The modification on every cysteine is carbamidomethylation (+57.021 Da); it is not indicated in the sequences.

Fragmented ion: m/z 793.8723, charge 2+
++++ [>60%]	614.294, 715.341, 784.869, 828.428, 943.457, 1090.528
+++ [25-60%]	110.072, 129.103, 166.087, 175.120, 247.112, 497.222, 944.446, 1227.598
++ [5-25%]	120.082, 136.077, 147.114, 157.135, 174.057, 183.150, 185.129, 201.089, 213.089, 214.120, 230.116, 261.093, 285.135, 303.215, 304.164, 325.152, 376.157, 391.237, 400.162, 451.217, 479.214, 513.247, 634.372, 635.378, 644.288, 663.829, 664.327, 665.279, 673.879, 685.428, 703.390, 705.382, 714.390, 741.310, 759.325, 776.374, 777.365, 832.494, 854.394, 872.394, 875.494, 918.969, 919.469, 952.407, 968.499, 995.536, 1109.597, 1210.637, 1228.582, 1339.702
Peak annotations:
ion	m/z
y1+	175.120
y2+	304.164
y6+	715.341
y7+	828.428
y8+	943.457
y9+	1090.528
y10+	1227.598
y10++	614.294
y11++	663.829
b2+	261.093
b4+	497.222
b5+	644.288
b6+	759.325
b7+	872.394
b4-H2O+	479.214
b6-H2O+	741.310
b7-H2O+	854.394
p-H2O++	784.869
int(HF)	285.135
int(HFD)	400.162
int(HFDL)	513.247
imm(H)	110.072
imm(F)	120.082
y11++ 13C	664.327
Proposed peptides: {"EMVHFDLPGQEER": "confident"}
Mods: none
Chemical formula: C68H103N19O23S
Error: +6.6 ppm
Intensity explained: 59%

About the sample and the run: Sample from Homo sapiens. Tandem mass spectra were obtained by HCD.